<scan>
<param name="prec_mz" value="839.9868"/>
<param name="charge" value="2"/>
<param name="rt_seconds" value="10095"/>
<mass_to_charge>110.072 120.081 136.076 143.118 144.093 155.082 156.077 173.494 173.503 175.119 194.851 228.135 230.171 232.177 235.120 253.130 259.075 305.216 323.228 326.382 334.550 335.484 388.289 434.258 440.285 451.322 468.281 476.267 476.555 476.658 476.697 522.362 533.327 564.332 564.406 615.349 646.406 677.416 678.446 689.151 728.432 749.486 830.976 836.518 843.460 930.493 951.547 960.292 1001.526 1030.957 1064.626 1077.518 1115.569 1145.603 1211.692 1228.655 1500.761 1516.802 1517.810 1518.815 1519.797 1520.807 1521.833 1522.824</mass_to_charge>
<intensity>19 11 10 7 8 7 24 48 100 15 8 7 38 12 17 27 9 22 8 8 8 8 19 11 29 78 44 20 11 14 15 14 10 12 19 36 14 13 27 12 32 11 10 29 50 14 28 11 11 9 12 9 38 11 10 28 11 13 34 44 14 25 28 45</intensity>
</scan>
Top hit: [TMTpro]-YFIDSANLK[TMTpro] (99%)
Theoretical neutral mass: 1677.9587 Da
Error: +0.2 ppm
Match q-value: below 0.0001
Identified fragments: 120.08 [F immonium], 136.08 [Y immonium], 228.14 [int NL], 305.22 [whole tag], 440.29 [a1], 451.32 [y1], 468.28 [b1], 564.41 [y2], 615.35 [b2], 678.45 [y3], 728.43 [b3], 749.49 [y4], 830.98 [precursor-H2O++], 836.52 [y5], 843.46 [b4], 930.49 [b5], 951.55 [y6], 1001.53 [b6], 1064.63 [y7], 1115.57 [b7], 1211.69 [y8], 1228.66 [b8]

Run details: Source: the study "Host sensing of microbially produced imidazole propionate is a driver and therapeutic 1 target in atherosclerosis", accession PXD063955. Sample organism: Mus musculus. Cells lysed in 2% SDS/TCEP buffer with protease and phosphatase inhibitors, boiled, clarified; protein digested and analysed by LC-MS/MS on an Orbitrap Fusion, likely isobaric-labelled multiplexes with peptide fractions. Peptides were generated by digestion with trypsin. The fragmentation method was HCD, and the measurements were made on Orbitrap Fusion.